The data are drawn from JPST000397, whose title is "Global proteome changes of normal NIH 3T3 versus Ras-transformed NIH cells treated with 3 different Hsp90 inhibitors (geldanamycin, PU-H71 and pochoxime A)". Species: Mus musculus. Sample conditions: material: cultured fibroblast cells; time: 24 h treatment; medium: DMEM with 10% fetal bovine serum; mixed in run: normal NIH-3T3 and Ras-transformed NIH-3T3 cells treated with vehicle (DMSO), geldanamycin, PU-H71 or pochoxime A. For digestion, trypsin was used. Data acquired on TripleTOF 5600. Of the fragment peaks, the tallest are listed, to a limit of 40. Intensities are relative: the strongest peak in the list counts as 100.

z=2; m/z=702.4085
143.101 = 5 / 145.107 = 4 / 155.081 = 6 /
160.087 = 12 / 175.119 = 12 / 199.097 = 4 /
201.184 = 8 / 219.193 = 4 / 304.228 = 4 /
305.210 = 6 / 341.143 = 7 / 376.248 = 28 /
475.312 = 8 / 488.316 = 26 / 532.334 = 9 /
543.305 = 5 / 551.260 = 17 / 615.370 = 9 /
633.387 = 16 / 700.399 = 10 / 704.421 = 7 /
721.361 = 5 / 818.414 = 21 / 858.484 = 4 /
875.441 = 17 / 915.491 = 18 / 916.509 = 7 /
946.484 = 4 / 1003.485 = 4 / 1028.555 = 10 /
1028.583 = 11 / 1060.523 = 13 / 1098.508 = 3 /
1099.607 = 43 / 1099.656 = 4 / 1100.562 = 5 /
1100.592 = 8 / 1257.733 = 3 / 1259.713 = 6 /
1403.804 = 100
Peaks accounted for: 175.119 [y1], 341.143 [internal QPD], 376.248 [b1], 488.316 [y4], 700.399 [y6], 704.421 [b4], 915.491 [y8], 916.509 [b6], 1028.583 [y9], 1099.607 [b8-17]
Peptide: (itraq8)-ALSQPDTVLR
Estimated confidence: secure, 99%
Also possible: none
Mods: an iTRAQ 8-plex tag on the N-terminus; Formula: C54[13C]7H106N17[15N]O19; Bond coverage: 5 of 9; Source protein: Ribonuclease inhibitor (Rnh1, Q91VI7); Protein positions: 359-368; Order taken from the database: S3-Q4, P5-D6, T7-L9